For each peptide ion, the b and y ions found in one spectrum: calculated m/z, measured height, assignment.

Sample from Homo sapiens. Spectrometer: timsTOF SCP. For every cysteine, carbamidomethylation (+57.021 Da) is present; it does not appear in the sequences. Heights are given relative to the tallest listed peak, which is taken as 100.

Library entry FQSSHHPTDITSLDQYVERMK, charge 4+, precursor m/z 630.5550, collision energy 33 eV
276.134 31 b2
278.153 5 y2
282.152 23 y4++
362.662 37 b6++
413.218 23 y6++
434.254 28 y3
450.198 15 b4
461.712 20 b8++
477.247 25 y7++
519.225 40 b9++
534.761 16 y8++
563.297 100 y4
575.767 9 b10++
587.257 25 b5
591.303 24 y9++
626.291 40 b11++
634.819 17 y10++
662.365 29 y5
669.807 9 b12++
685.343 21 y11++
724.316 25 b6
783.863 29 b14++
799.398 23 y13++
825.429 25 y6
847.892 26 b15++
849.922 36 y14++
898.448 38 y15++
953.487 13 y7
966.978 27 y16++
1035.507 17 y17++
1068.514 21 y8
1122.539 6 y19++
1150.528 19 b10
1251.575 12 b11

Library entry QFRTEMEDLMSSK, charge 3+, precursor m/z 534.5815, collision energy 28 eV
234.145 25 y2
321.177 63 y3
331.666 26 b5++
452.217 82 y4
461.708 36 b7++
470.709 41 y8++
565.301 65 y5
662.326 23 b5
663.805 33 y11++
680.328 100 y6
728.316 3 b12++
737.339 44 y12++
793.366 31 b6
809.371 25 y7
922.409 9 b7
940.411 19 y8
1037.436 23 b8

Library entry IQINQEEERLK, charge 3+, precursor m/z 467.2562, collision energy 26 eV
416.298 47 y3
466.246 20 y7++
523.267 41 y8++
545.341 36 y4
579.809 100 y9++
597.336 18 b5
643.839 44 y10++
674.383 32 y5
803.426 30 y6
855.421 16 b7
931.484 31 y7
1045.527 17 y8

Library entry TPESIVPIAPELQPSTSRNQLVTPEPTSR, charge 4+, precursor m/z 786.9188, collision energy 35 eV
394.201 100 y7++
528.266 55 b5
589.294 50 y5
627.335 22 b6
724.388 35 b7
885.461 31 y16++
908.509 36 b9

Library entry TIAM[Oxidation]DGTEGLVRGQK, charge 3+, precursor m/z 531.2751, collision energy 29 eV
215.139 26 b2
275.171 53 y2
286.176 33 b3
294.185 39 y5++
332.193 47 y3
379.238 45 y7++
433.212 33 b4
443.759 21 y8++
488.294 40 y4
522.793 45 y10++
580.307 63 y11++
587.362 60 y5
605.260 23 b6
653.825 100 y12++
689.343 98 y13++
700.446 25 y6
706.308 20 b7
745.885 50 y14++
757.468 40 y7
886.510 26 y8
987.558 41 y9
1044.580 19 y10
1159.607 20 y11

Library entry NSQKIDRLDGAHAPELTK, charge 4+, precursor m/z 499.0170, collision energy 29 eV
294.174 47 y5++
330.141 24 b3
361.245 44 y3
433.740 100 y8++
490.287 29 y4
535.783 38 b9++
564.294 67 b10++
587.340 35 y5
599.812 43 b11++
658.377 21 y6
668.342 4 b12++
703.860 47 b13++
1038.521 17 y10
1198.617 42 b11

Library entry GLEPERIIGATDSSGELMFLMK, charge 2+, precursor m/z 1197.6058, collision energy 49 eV
278.153 37 y2
391.237 100 y3
669.346 50 y5
795.436 29 b7
908.520 37 b8
1036.579 27 b10